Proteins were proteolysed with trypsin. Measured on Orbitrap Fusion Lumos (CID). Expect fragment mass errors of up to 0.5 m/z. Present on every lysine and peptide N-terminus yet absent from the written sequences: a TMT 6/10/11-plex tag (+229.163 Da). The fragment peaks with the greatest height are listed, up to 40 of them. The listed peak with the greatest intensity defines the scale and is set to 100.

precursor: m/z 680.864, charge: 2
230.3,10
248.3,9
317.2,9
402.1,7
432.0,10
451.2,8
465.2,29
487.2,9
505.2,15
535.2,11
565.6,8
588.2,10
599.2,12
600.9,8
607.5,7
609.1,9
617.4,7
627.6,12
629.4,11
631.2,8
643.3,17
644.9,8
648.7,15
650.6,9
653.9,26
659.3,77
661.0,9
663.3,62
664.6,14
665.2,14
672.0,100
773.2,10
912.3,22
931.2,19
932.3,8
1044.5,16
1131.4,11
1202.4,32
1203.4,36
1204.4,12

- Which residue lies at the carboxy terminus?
  G, that is, glycine.

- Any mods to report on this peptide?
  None to report.

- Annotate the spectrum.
  a2 402.1 | y5 432.0 | b7++ 465.2 | b3 487.2 | y6 or b4 588.2 | b10++ 607.5 | a5 631.2 | b11++ 643.3 | b5 659.3 | p-H2O++ 672.0 | y8 773.2 | b7-NH3 912.3 | y10 931.2 | y10 M+1 932.3

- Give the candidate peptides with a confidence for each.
  SIGTANRPMGAG
Match probability: 0.99
Competing matches: none close